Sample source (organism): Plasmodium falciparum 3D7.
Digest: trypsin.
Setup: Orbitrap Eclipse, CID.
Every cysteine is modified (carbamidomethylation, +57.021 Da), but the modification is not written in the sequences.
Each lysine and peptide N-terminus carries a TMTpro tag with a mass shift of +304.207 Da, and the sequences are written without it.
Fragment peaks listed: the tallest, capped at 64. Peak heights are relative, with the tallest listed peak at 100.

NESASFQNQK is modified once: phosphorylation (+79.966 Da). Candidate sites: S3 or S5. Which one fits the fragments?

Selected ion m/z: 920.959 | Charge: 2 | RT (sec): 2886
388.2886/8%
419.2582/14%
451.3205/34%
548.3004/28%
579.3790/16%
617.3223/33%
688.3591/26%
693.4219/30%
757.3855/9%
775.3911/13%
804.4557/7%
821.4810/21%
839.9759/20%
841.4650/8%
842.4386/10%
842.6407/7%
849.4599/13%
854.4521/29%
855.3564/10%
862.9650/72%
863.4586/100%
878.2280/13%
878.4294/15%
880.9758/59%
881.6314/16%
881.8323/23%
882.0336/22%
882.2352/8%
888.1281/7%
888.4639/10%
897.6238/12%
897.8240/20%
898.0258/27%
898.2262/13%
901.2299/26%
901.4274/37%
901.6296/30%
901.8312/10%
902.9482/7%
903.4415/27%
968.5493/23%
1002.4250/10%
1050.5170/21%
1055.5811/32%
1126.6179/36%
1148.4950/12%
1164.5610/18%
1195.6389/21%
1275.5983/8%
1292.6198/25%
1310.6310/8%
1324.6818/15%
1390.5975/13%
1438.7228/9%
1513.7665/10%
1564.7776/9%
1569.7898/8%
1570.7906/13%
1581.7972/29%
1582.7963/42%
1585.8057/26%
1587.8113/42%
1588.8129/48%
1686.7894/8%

Judged by y6 at 1055.5811 and y7 at 1126.6179, the fit is to S3 and not to S5. So it is S3: NES[Phospho]ASFQNQK.

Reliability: high, 99%
Labelled peaks:
- 419.2582: b1
- 451.3205: y1
- 548.3004: b2
- 579.3790: y2
- 617.3223: b3-H3PO4
- 688.3591: b4-H3PO4
- 693.4219: y3
- 775.3911: b5-H3PO4
- 804.4557: y4-NH3
- 821.4810: y4
- 855.3564: b5-H2O
- 968.5493: y5
- 1002.4250: b6-H2O
- 1050.5170: b7-H3PO4
- 1055.5811: y6
- 1126.6179: y7
- 1148.4950: b7
- 1164.5610: b8-H3PO4
- 1195.6389: y8-H3PO4
- 1275.5983: y8-H2O
- 1292.6198: b9-H3PO4
- 1324.6818: y9-H3PO4
- 1390.5975: b9